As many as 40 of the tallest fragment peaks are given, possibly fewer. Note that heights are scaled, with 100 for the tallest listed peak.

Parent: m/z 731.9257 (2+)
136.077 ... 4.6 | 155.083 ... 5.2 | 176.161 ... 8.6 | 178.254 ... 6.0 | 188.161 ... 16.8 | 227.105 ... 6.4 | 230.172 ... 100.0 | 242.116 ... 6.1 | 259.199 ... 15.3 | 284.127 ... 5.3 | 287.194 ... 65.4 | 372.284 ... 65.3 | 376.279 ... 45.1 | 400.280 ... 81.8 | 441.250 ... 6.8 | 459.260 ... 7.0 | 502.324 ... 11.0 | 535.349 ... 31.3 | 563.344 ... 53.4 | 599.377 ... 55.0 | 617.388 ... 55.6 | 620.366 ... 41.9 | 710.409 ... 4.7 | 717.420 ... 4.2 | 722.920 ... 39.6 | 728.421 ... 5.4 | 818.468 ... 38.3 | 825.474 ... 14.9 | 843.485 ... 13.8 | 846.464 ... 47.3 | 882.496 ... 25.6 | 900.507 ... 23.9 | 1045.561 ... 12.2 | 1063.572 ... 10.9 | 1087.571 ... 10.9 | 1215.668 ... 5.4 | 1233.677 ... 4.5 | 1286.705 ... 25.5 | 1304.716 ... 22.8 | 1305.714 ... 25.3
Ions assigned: 376.279 -> y1, 617.388 -> y3, 843.485 -> y5, 900.507 -> y6, 1063.572 -> y7, 287.194 -> b1, 400.280 -> b2, 563.344 -> b3, 620.366 -> b4, 717.420 -> b5, 846.464 -> b6, 1087.571 -> b8, 599.377 -> y3-H2O, 728.421 -> y4-H2O, 825.474 -> y5-H2O, 882.496 -> y6-H2O, 1045.561 -> y7-H2O, 259.199 -> a1, 372.284 -> a2, 535.349 -> a3, 818.468 -> a6, 722.920 -> parent-H2O^2, 155.083 -> internal GP, 227.105 -> internal PE, 242.116 -> internal P[+15.9949]Q, 284.127 -> internal GPE, 136.077 -> imm(Y), 230.172 -> tag ion
Shortlist:
- [+229.1629]-GLYGPEP[+15.9949]QK[+229.1629]	70%
Neutral mass: 1461.837 Da

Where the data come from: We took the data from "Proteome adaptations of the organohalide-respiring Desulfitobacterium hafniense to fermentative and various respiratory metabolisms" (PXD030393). Organism: Desulfitobacterium hafniense DCB-2. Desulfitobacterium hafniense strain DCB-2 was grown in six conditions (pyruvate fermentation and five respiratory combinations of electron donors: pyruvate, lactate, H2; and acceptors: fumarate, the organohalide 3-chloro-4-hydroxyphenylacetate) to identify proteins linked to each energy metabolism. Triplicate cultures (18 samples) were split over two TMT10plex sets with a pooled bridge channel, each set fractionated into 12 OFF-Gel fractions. Recorded for this sample: strain: DCB-2; material: cells; extract: OFF-Gel peptide fraction; fraction: 05. Proteins were cut into peptides with trypsin. Spectra were acquired by HCD fragmentation; the instrument was Orbitrap Fusion Lumos.